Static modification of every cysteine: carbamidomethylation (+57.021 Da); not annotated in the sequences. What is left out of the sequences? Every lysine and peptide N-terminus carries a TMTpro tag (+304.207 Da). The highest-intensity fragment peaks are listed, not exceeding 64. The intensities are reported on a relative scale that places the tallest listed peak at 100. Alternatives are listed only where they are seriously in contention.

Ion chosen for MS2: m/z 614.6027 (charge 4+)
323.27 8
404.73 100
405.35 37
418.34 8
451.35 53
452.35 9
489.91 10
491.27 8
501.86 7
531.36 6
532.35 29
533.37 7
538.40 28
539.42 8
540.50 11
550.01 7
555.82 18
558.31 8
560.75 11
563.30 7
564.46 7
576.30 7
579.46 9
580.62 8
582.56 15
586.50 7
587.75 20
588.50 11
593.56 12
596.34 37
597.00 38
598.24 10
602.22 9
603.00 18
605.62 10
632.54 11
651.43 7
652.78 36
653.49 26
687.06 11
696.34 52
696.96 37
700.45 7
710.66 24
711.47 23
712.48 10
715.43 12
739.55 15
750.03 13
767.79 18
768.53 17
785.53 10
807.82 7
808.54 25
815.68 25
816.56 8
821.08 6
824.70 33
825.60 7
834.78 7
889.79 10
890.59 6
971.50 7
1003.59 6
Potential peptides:
#1 GAVPWYTINLDLPPYK - 90%
Formula: C106[13C]14H181N21[15N]4O29
Calculated mass: 2454.3808 Da
Bond coverage: 8 of 15
From protein: Acid ceramidase (ASAH1, Q13510)
Location: 45-60
Protein's organism: Homo sapiens
Order taken from the database: G1-V3, P4-W5, T7-I8, N9-L10, D11-L12, P14-Y15
Assignments:
* 451.35 = y1
* 711.47 = y3
* 808.54 = y4
* 404.73 = y4²⁺
* 632.54 = y8²⁺
* 739.55 = y10²⁺
* 821.08 = y11²⁺
* 532.35 = b3
* 597.00 = b8²⁺
* 710.66 = b10²⁺
* 824.70 = b12²⁺
* 405.35 = a2
* 815.68 = b12-H2O²⁺ or b5
* 452.35 = y1+i
* 533.37 = b3+i
* 712.48 = y3+i

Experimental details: Material from Homo sapiens was analysed. The sample: material: retina (macular punch inferior to fovea); mixed in multiplex: post-mortem interval 12 h and 18 h, 7 donors; fraction: high pH fraction 34% acetonitrile. Peptides were produced with trypsin as the protease. The spectra come from Orbitrap Eclipse, and fragmentation was by CID. Fragment tolerance: 0.5 m/z.